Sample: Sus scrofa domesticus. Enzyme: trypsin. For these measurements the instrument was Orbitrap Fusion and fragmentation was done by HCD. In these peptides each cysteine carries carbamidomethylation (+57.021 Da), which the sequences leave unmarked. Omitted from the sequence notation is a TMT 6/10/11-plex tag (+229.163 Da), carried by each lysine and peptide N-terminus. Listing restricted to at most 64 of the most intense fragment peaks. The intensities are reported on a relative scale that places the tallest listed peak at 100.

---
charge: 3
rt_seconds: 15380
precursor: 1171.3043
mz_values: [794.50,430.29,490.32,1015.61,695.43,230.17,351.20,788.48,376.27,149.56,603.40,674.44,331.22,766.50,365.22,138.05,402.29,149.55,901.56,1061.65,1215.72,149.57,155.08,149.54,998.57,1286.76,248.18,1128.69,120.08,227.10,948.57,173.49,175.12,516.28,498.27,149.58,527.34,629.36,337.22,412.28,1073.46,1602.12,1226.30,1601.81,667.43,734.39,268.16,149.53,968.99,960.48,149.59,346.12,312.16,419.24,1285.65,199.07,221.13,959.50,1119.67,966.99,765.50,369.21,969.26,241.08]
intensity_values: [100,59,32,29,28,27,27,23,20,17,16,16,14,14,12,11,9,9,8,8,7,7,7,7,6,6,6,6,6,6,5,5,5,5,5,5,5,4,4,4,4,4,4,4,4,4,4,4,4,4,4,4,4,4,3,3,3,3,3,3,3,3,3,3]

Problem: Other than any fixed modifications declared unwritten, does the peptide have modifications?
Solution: Negative.

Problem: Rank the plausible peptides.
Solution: TVPPAVPGITFLSGGQSEEEASINLNAINK (confident)

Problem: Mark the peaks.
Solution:
  794.50 b6+
  430.29 b2+
  490.32 y2+
  1015.61 y7+
  695.43 b5+
  230.17 whole tag
  788.48 y5+
  376.27 y1+
  603.40 y3+
  674.44 y4+
  331.22 b1+
  766.50 a6+
  365.22 int(VPPA)
  402.29 a2+
  901.56 y6+
  1061.65 b9+
  1215.72 y9+
  155.08 int(PG)
  998.57 y7-NH3+
  1286.76 y10+
  1128.69 y8+
  120.08 imm(F)
  948.57 b8+
  516.28 int(PGITF)
  527.34 b3+
  629.36 int(PGITFL)
  412.28 b2-H2O+
  667.43 a5+
  268.16 int(PAV)
  346.12 int(SEE)
  369.21 int(PGIT)

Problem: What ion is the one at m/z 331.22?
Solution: At m/z 331.22 the ion is b1+, which denotes the first residue (T), charge 1+.

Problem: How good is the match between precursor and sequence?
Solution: Theoretical m/z 1171.3065; mass error -1.8 ppm.

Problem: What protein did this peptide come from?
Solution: Fructose-bisphosphate aldolase (ALDOA, A0A8D1HN75), residues 432 to 461 (not unique: other genes encoding it, 1).

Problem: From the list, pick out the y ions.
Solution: y1, y2, y3, y4, y5, y6, y7, y8, y9 and y10.